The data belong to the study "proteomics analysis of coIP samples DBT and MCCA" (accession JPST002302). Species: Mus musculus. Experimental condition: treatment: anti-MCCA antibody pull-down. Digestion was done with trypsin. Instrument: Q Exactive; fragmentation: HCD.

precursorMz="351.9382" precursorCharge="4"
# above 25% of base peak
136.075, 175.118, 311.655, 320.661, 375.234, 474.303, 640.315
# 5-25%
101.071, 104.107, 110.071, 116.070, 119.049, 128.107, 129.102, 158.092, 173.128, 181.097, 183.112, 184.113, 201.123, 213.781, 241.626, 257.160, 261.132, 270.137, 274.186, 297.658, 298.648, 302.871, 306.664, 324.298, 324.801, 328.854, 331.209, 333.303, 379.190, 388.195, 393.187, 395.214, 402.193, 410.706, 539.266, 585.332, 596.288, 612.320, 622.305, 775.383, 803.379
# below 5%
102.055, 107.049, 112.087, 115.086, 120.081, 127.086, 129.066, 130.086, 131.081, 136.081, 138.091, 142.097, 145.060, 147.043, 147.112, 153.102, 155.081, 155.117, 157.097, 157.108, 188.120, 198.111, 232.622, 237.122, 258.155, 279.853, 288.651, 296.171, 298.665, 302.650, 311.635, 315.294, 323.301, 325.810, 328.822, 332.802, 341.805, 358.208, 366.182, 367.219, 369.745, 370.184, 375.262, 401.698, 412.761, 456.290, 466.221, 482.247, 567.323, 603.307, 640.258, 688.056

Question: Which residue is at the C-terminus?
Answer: Arginine [R].

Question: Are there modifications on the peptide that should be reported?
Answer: None to report.

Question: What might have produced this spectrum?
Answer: RTHSGTYQVTVR
Confidence in the match: 99%
Next best: n/a

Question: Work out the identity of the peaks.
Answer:
136.075,Imm-Y
375.234,y3
175.118,y1
311.655,b6-H2O(2+)
320.661,b6(2+)
640.315,b6
474.303,y4
270.137,b5(2+)
274.186,y2
173.128,internal VT-CO
622.305,b6-H2O
101.071,Imm-Q
183.112,internal VT-H2O
395.214,b3
201.123,internal VT
261.132,b5-H2O(2+)
539.266,b5
158.092,y1-NH3
402.193,b7(2+)
241.626,b4(2+)
110.071,Imm-H
803.379,b7
612.320,a6
585.332,y5-NH3
393.187,b7-H2O(2+)
775.383,a7
257.160,y2-NH3
232.622,b4-H2O(2+)
198.111,b3(2+)
358.208,y3-NH3
112.087,Imm-R-NH3
466.221,b8(2+)
367.219,a3
188.120,y3(2+)
157.108,y1-H2O
482.247,b4
456.290,y4-H2O
145.060,internal SG
258.155,b2

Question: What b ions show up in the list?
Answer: b2, b3, b4, b5, b6, b7 and b8.

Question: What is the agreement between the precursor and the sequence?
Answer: Against the calculated m/z of 351.9390, the error is -2.3 ppm.

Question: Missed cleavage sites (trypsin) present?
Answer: It contains 1, located after R1.